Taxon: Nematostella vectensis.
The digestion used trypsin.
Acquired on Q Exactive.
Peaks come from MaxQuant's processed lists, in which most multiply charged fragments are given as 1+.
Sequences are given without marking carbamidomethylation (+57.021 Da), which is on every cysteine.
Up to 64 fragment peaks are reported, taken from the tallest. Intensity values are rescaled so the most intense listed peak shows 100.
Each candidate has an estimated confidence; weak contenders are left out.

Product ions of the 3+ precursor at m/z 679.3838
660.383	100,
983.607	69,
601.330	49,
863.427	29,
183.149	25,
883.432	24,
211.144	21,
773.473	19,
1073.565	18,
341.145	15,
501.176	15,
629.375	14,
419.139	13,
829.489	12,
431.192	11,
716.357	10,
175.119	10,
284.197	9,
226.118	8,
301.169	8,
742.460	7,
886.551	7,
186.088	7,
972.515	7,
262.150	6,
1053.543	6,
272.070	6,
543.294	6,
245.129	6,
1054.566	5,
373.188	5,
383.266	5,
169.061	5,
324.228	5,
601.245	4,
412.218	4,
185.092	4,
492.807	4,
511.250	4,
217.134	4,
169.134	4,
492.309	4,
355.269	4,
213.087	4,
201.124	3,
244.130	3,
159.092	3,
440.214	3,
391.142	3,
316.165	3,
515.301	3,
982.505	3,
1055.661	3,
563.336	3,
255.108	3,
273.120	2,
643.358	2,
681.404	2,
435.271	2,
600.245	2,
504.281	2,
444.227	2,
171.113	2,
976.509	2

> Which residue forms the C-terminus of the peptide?
R, arginine.

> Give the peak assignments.
175.119 → y1 +R
435.271 → y3 +FI
563.336 → y4 +Q
660.383 → y5 +P
773.473 → y6 +L
886.551 → y7 +L
983.607 → y8 +P
492.309 → y8++
171.113 → b2 +LG
284.197 → b3 +L
383.266 → b4 +V
543.294 → b5 +C
883.432 → b8 +PQD
982.505 → b9 +V
1053.543 → b10 +A
643.358 → y5-NH3
355.269 → a4
515.301 → a5
183.149 → int PL-CO
211.144 → int PL
226.118 → int PQ
324.228 → int PLL
341.145 → int PQD
373.188 → int PQF
440.214 → int PQDV
501.176 → int CPQD
511.250 → int PQDVA
492.807 → y8++ 13C

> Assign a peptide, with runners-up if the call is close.
LGLVCPQDVAPLLPQFIR
Assignment confidence: secure
Other possibilities: none

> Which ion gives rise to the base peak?
m/z 660.383, ion y5, the last 5 residues (PQFIR), charge 1+.

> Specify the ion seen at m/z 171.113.
At m/z 171.113: b2, corresponding to the first 2 residues (LG), charge 1+.